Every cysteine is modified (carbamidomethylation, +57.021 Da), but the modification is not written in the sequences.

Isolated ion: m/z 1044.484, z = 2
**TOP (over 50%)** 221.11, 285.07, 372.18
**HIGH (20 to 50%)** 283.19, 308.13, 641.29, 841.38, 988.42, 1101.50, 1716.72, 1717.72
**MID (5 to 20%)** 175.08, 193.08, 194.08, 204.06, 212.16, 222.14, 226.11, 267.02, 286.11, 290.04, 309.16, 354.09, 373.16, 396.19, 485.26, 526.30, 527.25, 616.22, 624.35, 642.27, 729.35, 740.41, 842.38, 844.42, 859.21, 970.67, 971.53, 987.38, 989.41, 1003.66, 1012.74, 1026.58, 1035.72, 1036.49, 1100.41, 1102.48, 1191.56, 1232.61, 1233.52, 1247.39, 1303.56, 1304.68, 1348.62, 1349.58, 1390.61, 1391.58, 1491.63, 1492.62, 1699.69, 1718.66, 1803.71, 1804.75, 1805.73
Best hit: M[Oxidation]HSPQTSAMLFTVDNEAGK[Label:13C(6)15N(2)]
Match confidence: 0.99
Theoretical neutral mass: 2086.9543 Da; Protein match: Alanine--tRNA ligase, cytoplasmic (AARS1, P49588); Protein positions: 880-898; Neutral mass: 2086.953 Da
Assigned peaks:
  212.16 y2+
  267.02 b2-H2O+
  283.19 y3+
  285.07 b2+
  354.09 b3-H2O+
  372.18 b3+
  373.16 b3+ isotope
  526.30 y5+
  527.25 y5+ isotope
  641.29 y6+
  642.27 y6+ isotope
  740.41 y7+
  841.38 y8+
  842.38 y8+ isotope
  859.21 y16++
  987.38 b9+
  988.42 y9+
  989.41 y9+ isotope
  1035.72 precursor-H2O++
  1100.41 b10+
  1101.50 y10+
  1102.48 y10+ isotope
  1232.61 y11+
  1233.52 y11+ isotope
  1247.39 b11+
  1303.56 y12+
  1348.62 b12+
  1349.58 b12+ isotope
  1390.61 y13+
  1391.58 y13+ isotope
  1491.63 y14+
  1699.69 y16-NH3+
  1716.72 y16+
  1717.72 y16+ isotope
  1803.71 y17+
  1804.75 y17+ isotope
  1805.73 b16+

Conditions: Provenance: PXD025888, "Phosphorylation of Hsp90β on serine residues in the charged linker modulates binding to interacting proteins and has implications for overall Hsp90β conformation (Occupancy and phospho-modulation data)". Organism(s): Homo sapiens. Acquired on Orbitrap Fusion. Fragments were measured at unit resolution, so match them within 0.5 m/z.